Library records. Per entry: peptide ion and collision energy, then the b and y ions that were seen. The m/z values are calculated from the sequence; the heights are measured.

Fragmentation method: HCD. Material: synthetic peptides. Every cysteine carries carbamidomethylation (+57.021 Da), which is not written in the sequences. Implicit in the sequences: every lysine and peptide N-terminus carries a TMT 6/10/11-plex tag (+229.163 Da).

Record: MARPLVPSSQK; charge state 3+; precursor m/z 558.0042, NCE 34
294.678 47 b3(2+)
296.187 2 y3(2+)
343.204 5 b4(2+)
361.211 16 b1
376.276 40 y1
388.229 100 y5(2+)
399.747 28 b5(2+)
432.248 9 b2
437.763 5 y6(2+)
449.281 53 b6(2+)
497.807 12 b7(2+)
504.334 21 y2
541.323 9 b8(2+)
542.832 2 y8(2+)
584.839 5 b9(2+)
588.349 9 b3
591.366 40 y3
648.868 7 b10(2+)
656.401 9 y10(2+)
678.398 28 y4
775.451 98 y5
798.486 5 b5
874.520 7 y6
897.554 16 b6
1084.656 9 y8

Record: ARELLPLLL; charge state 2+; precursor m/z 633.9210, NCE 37
132.102 3 y1
245.186 14 y2
350.221 7 b4(2+)
406.763 25 b5(2+)
455.290 92 b6(2+)
457.308 1 b2
511.832 100 b7(2+)
568.374 44 b8(2+)
586.351 2 b3
699.435 5 b4
812.519 20 b5
909.572 1 b6
1022.656 23 b7
1135.740 2 b8

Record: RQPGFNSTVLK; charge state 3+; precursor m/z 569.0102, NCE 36
245.184 2 y2(2+)
257.669 11 b2(2+)
294.718 3 y3(2+)
334.706 9 b4(2+)
376.276 74 y1
386.271 12 b1
408.240 9 b5(2+)
465.261 27 b6(2+)
489.360 100 y2
508.777 23 b7(2+)
514.330 4 b2
559.301 39 b8(2+)
588.428 52 y3
608.835 27 b9(2+)
665.377 14 b10(2+)
668.404 4 b4
689.476 27 y4
815.473 6 b5
890.551 8 y6
929.515 6 b6
1016.547 2 b7
1037.619 2 y7
1094.641 2 y8
1117.595 6 b8
1191.693 8 y9
1216.664 4 b9
1329.748 4 b10

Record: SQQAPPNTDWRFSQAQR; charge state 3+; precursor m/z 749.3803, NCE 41
175.119 43 y1
303.178 3 y2
317.202 21 b1
374.215 5 y3
445.261 36 b2
446.741 3 y7(2+)
502.273 5 y4
539.781 100 y8(2+)
573.319 82 b3
589.305 14 y5
644.357 60 b4
736.374 29 y6
741.409 2 b5
753.366 5 y12(2+)
801.892 14 y13(2+)
837.411 3 y14(2+)
901.440 1 y15(2+)
936.963 2 b14(2+)
952.505 2 b7
965.469 3 y16(2+)
1036.511 3 b16(2+)
1078.554 4 y8
1168.580 4 b9

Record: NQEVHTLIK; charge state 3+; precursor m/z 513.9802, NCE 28
344.213 3 b1
352.249 2 y4(2+)
376.276 76 y1
419.224 96 b5(2+)
420.779 36 y5(2+)
469.748 100 b6(2+)
470.313 22 y6(2+)
472.272 6 b2
489.360 90 y2
526.290 27 b7(2+)
534.834 44 y7(2+)
582.832 15 b8(2+)
601.314 59 b3
602.444 61 y3
700.383 70 b4
703.492 70 y4
837.442 5 b5
840.550 6 y5

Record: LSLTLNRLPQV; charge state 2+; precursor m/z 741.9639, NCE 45
118.086 1 y1
246.145 16 y2
343.198 80 y3
343.254 97 b1
430.286 86 b2
456.282 8 y4
514.327 28 b7(2+)
543.370 64 b3
612.383 8 y5
644.418 100 b4
726.426 7 y6
757.502 33 b5
839.510 7 y7
871.545 32 b6
940.557 11 y8
1027.646 2 b7
1053.641 5 y9
1140.674 17 y10

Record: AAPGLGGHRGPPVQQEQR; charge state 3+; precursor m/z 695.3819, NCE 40
175.119 95 y1
301.207 66 b1
303.178 74 y2
372.244 70 b2
523.806 26 b9(2+)
526.319 28 b4
552.317 17 b10(2+)
560.279 13 y4
597.821 8 y10(2+)
600.844 10 b11(2+)
639.403 15 b5
649.370 6 b12(2+)
688.337 11 y5
694.861 11 y12(2+)
696.424 21 b6
698.904 29 b13(2+)
723.371 7 y13(2+)
753.446 34 b7
762.933 23 b14(2+)
808.424 8 y15(2+)
826.963 19 b15(2+)
856.951 59 y16(2+)
884.458 28 y7
890.505 15 b8
891.484 18 b16(2+)
892.469 27 y17(2+)
955.513 26 b17(2+)
981.511 51 y8
1038.533 100 y9

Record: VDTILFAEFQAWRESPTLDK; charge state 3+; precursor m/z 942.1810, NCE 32
329.239 25 b1
376.276 100 y1
444.266 75 b2
853.957 25 y12(2+)
1225.134 25 b19(2+)

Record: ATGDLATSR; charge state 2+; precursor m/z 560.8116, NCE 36
175.119 75 y1
262.151 7 y2
301.207 17 b1
547.320 81 y5
574.303 100 b4
687.387 47 b5
719.368 10 y7
758.425 42 b6
820.416 23 y8
859.472 16 b7

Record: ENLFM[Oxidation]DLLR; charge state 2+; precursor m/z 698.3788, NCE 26
175.119 51 y1
288.203 7 y2
359.213 21 b1
401.287 100 y3
473.256 5 b2
516.314 6 y4
586.340 9 b3
663.349 5 y5
733.408 6 b4
880.444 7 b5
923.502 5 y7
995.471 71 b6
1037.545 17 y8
1108.555 20 b7
1221.639 32 b8

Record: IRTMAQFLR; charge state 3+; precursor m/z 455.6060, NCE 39
175.119 94 y1
218.139 1 y3(2+)
250.181 17 b2(2+)
288.203 15 y2
300.705 4 b3(2+)
343.254 97 b1
366.225 4 b4(2+)
401.744 16 b5(2+)
435.271 33 y3
465.773 100 b6(2+)
511.782 3 y8(2+)
539.307 27 b7(2+)
563.330 24 y4
595.849 13 b8(2+)
634.367 35 y5
765.408 10 y6
802.481 3 b5
866.455 8 y7
930.539 8 b6
1077.608 1 b7

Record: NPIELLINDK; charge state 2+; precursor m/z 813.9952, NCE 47
344.213 100 b1
376.276 52 y1
441.266 27 b2
491.303 8 y2
537.324 3 y7(2+)
554.350 16 b3
605.346 15 y3
683.393 36 b4
718.430 8 y4
796.477 13 b5
831.514 4 y5
909.561 4 b6
944.598 2 y6
1073.640 2 y7